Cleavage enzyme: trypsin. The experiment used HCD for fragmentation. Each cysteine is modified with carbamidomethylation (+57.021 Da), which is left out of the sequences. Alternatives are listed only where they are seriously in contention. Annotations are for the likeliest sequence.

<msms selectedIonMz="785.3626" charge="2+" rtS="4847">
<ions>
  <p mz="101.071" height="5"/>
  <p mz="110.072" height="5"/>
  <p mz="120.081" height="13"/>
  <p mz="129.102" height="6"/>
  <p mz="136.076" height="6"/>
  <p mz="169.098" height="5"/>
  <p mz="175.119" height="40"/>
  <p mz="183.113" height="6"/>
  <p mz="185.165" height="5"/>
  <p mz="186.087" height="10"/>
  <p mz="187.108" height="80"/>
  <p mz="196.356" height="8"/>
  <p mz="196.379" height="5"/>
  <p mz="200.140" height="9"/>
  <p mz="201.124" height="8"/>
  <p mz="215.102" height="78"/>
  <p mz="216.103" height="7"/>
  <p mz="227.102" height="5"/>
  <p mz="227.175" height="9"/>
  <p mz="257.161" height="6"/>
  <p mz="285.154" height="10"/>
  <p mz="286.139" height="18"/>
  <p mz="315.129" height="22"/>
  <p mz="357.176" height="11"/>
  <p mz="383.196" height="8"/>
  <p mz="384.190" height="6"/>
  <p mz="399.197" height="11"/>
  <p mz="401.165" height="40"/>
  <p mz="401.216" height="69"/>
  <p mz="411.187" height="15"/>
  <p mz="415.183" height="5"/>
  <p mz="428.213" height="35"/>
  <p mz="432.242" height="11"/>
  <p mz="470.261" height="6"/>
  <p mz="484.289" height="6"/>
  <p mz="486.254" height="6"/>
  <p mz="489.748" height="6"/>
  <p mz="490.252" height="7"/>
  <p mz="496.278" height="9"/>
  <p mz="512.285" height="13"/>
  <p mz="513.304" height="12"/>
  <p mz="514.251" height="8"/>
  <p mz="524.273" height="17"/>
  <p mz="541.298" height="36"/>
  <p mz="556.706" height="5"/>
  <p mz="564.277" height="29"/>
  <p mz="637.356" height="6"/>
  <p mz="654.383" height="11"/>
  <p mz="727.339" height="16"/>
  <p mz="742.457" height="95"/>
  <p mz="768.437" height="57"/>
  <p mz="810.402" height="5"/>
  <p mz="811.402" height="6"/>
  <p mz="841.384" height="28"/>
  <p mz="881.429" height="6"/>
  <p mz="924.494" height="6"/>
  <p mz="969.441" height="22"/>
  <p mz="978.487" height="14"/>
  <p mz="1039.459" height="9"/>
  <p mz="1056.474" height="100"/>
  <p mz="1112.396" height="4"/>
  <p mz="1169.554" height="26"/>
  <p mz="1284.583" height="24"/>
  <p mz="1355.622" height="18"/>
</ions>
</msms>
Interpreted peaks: 175.119 (y1) | 401.216 (y3) | 564.277 (y4) | 727.339 (y5) | 841.384 (y6) | 969.441 (y7) | 1056.474 (y8) | 1169.554 (y9) | 1284.583 (y10) | 1355.622 (y11) | 215.102 (b2) | 286.139 (b3) | 401.165 (b4) | 514.251 (b5) | 384.190 (y3-NH3) | 187.108 (a2) | 486.254 (a5) | 183.113 (int. IS-H2O) | 201.124 (int. IS) | 227.102 (int. PE) | 101.071 (imm(Q)) | 136.076 (imm(Y)) | 216.103 (b2 isotope)
Proposed peptides:
* DVADISQNYYPER: 99%
Mods: none | Elemental formula: C68H100N18O25 | Theoretical neutral mass: 1568.7107 Da | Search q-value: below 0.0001 | Observed mass: 1568.711 Da | Order taken from the database: D1-V2, P11-E12